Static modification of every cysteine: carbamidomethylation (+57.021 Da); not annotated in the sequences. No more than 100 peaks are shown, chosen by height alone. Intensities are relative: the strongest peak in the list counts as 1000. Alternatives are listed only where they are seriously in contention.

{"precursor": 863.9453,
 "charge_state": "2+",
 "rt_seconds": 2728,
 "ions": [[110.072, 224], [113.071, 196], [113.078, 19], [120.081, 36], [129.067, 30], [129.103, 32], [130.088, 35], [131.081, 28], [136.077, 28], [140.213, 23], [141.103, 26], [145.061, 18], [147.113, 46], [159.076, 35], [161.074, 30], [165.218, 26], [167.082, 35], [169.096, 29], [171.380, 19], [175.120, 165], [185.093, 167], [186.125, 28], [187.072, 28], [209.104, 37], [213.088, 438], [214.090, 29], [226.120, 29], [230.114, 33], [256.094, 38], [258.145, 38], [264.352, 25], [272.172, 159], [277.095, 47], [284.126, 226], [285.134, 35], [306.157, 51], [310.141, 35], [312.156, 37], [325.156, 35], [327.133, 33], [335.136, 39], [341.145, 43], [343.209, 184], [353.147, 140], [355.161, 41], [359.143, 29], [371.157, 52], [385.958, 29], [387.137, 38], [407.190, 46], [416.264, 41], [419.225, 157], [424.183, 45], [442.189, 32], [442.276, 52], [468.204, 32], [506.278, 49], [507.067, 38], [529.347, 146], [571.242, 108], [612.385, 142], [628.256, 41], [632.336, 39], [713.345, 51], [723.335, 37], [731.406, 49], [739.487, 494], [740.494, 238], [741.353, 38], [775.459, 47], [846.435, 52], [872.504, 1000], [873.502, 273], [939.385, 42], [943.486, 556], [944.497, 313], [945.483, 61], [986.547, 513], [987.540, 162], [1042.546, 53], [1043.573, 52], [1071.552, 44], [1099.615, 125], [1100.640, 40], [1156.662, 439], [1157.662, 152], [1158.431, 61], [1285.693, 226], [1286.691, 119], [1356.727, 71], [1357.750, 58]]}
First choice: PDASAEGLNPYGLVAPR
ID confidence: confident
Chemical formula: C76H119N21O25
Calculated monoisotopic mass: 1725.8686 Da
Precursor error: +4.3 ppm
Matched intensity: 55%
Backbone bonds with an ion: 14 of 16
Protein: Fermitin family homolog 3 (FERMT3, Q86UX7)
Protein positions: 494-510
Taxon: Homo sapiens
Precursor neutral mass: 1725.876 Da
Assigned peaks:
m/z 131.081: int. AS-CO
m/z 136.077: immonium Y
m/z 141.103: int. AP-CO
m/z 159.076: int. AS
m/z 169.096: int. AP
m/z 175.120: y(1)
m/z 185.093: a(2)
m/z 187.072: int. DA
m/z 213.088: b(2)
m/z 214.090: b(2) isotope
m/z 230.114: int. ASA
m/z 272.172: y(2)
m/z 284.126: b(3)
m/z 343.209: y(3)
m/z 353.147: b(4)-H2O
m/z 371.157: b(4)
m/z 424.183: b(5)-H2O
m/z 442.189: b(5)
m/z 442.276: y(4)
m/z 571.242: b(6)
m/z 612.385: y(6)
m/z 628.256: b(7)
m/z 713.345: a(8)
m/z 723.335: b(8)-H2O
m/z 741.353: b(8)
m/z 775.459: y(7)
m/z 872.504: y(8)
m/z 873.502: y(8) isotope
m/z 986.547: y(9)
m/z 1099.615: y(10)
m/z 1156.662: y(11)
m/z 1157.662: y(11) isotope
m/z 1285.693: y(12)
m/z 1286.691: y(12) isotope
m/z 1356.727: y(13)

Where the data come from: The sample material stems from Homo sapiens. Fragmentation mode: HCD.